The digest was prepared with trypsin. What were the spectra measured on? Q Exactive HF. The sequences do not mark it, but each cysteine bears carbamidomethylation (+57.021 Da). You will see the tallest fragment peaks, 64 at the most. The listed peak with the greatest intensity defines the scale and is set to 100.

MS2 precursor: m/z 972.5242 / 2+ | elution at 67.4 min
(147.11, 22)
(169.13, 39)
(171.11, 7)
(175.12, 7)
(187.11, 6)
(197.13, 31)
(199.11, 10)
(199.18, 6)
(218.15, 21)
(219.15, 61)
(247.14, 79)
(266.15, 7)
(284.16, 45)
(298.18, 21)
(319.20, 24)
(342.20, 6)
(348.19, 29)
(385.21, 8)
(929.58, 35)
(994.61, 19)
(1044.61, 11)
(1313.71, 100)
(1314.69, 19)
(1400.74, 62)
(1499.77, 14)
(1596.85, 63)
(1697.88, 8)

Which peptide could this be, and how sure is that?
FVTPVSPGDDIRVELTAK (99%)

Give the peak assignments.
y1	147.11
int(PV-CO)	169.13
int(TP-CO)	171.11
int(VS)	187.11
int(PV)	197.13
int(TP)	199.11
y2	218.15
a2	219.15
b2	247.14
int(PVS-H2O)	266.15
int(PVS)	284.16
int(VTP)	298.18
y3	319.20
int(VEL)	342.20
b3	348.19
int(TPVS)	385.21
y8	929.58
y9	1044.61
y12	1313.71
y13	1400.74
y15	1596.85
y16	1697.88

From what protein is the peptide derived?
Phenylacetic acid degradation bifunctional protein PaaZ (paaZ, A0AAJ6AQF5, Microbacterium maritypicum), residues 633 to 650; it is shared, with other genes numbering 1.

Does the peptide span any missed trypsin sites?
n = 1; after R12.